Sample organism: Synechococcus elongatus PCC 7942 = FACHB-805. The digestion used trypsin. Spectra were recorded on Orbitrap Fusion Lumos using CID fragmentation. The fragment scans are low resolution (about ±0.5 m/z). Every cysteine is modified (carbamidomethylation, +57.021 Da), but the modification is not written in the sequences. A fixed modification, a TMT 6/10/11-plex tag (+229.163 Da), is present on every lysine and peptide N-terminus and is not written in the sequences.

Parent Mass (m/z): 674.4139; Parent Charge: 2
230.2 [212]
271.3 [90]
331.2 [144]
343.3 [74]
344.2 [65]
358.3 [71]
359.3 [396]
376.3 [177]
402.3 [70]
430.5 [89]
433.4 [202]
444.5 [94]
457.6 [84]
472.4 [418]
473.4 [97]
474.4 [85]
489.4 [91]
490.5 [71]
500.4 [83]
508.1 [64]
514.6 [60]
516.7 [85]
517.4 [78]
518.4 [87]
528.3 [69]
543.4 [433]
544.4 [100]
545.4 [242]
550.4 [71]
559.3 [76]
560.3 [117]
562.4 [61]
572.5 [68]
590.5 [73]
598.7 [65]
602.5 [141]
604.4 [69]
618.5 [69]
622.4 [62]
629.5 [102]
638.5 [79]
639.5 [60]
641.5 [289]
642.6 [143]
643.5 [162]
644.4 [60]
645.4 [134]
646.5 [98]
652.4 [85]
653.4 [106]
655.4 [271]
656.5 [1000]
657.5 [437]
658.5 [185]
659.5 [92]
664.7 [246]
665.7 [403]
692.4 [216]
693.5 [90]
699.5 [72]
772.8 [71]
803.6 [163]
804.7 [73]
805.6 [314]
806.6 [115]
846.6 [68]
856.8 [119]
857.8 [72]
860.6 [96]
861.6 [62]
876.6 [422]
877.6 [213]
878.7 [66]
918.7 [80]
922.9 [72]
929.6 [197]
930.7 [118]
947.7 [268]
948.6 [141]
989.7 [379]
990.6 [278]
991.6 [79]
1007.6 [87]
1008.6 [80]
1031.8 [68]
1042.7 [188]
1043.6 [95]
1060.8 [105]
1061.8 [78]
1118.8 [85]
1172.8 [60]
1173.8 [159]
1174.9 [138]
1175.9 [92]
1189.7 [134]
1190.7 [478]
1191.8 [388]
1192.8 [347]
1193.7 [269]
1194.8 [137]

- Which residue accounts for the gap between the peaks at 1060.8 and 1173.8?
  A gap of 113.0 fits leucine or isoleucine (L/I), residue mass 113.1.

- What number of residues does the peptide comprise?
  Residues: 10.

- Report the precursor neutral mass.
  Multiplying (m/z − 1.00728) by 2 gives a neutral mass of 1346.813 Da.

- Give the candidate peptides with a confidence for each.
  ELALFGSILR
Conf.: 0.99

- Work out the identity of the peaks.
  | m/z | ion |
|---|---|
| 331.2 | a1+ |
| 359.3 | b1+ |
| 444.5 | a2+ |
| 472.4 | b2+ |
| 473.4 | b2+ isotope |
| 528.3 | y5-NH3+ |
| 543.4 | b3+ |
| 544.4 | b3+ isotope |
| 545.4 | y5+ |
| 638.5 | b4-H2O+ |
| 656.5 | b4+ |
| 657.5 | b4+ isotope |
| 665.7 | precursor-H2O++ |
| 692.4 | y6+ |
| 693.5 | y6+ isotope |
| 803.6 | b5+ |
| 804.7 | b5+ isotope |
| 805.6 | y7+ |
| 806.6 | y7+ isotope |
| 860.6 | b6+ |
| 861.6 | b6+ isotope |
| 876.6 | y8+ |
| 877.6 | y8+ isotope |
| 929.6 | b7-H2O+ |
| 930.7 | b7-H2O+ isotope |
| 947.7 | b7+ |
| 948.6 | b7+ isotope |
| 989.7 | y9+ |
| 990.6 | y9+ isotope |
| 1042.7 | b8-H2O+ |
| 1043.6 | b8-H2O+ isotope |
| 1060.8 | b8+ |
| 1061.8 | b8+ isotope |
| 1173.8 | b9+ |
| 1174.9 | b9+ isotope |

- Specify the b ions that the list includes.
  b1, b2, b3, b4, b5, b6, b7, b8 and b9.

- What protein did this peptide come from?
  Polymerase nucleotidyl transferase domain-containing protein (Synpcc7942_0274, Q31RL3), residues 32 to 41.

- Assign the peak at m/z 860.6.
  You are looking at b6+ at m/z 860.6, which corresponds to the first 6 residues (ELALFG), charge 1+.